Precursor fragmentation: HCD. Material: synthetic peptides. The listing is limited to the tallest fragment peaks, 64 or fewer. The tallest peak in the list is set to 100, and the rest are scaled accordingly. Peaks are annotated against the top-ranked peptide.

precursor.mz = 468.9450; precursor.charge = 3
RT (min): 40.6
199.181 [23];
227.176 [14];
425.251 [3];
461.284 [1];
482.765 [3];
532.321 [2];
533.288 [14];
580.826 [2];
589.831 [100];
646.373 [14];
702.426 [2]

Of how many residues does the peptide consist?
13 residues.

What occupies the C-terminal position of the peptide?
Lysine, symbol K.

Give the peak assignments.
199.181: a2, 227.176: b2, 425.251: y8²⁺, 461.284: y4, 482.765: y9²⁺, 532.321: y5, 533.288: y10²⁺, 580.826: y11-H2O²⁺, 589.831: y11²⁺, 646.373: y12²⁺, 702.426: y7

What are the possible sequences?
1. IIITDFGLASARK (confidence 99%)

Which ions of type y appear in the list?
y4, y5, y7, y8, y9, y10, y11 and y12.

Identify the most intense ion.
At m/z 589.831 the ion is y11²⁺, which denotes the last 11 residues (ITDFGLASARK), charge 2+.

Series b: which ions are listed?
b2.